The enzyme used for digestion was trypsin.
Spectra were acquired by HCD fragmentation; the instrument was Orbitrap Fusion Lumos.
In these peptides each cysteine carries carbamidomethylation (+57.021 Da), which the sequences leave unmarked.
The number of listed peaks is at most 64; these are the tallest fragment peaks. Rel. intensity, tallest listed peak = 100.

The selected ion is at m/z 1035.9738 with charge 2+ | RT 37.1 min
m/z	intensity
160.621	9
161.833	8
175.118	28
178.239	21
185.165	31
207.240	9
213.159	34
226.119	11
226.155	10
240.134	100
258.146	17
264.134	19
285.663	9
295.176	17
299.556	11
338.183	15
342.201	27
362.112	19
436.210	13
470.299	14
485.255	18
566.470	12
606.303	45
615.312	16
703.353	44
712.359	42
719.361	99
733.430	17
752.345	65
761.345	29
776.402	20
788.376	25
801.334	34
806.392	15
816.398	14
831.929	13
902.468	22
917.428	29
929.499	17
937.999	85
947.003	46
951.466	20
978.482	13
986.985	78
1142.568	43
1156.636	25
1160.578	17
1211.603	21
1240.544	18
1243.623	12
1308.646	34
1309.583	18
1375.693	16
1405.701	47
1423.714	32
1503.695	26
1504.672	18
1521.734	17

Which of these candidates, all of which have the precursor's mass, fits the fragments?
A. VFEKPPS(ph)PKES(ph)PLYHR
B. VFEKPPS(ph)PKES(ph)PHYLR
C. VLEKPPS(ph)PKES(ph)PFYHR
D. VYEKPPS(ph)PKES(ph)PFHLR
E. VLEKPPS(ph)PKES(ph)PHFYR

Option E, VLEKPPS(ph)PKES(ph)PHFYR.

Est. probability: 99%
Fragment annotation: 175.12 y1 +R | 338.18 y2 +Y | 485.26 y3 +F | 719.36 y5 +PH | 1240.54 y9 | 801.33 y12(2+) +PPS(ph) | 213.16 b2 +VL | 342.20 b3 +E | 470.30 b4 +K | 788.38 y6-H3PO4 | 917.43 y7-H3PO4 | 1142.57 y9-H3PO4 | 1309.58 y10-H3PO4 | 1503.70 y12-H3PO4 | 752.35 y12-H3PO4(2+) | 816.40 y13-H3PO4(2+) | 733.43 b7-H3PO4 | 185.17 a2 | 986.99 prec-H3PO4(2+) | 226.16 int. KP | 240.13 int. EK-H2O | 258.15 int. EK | 362.11 int. PPS(ph)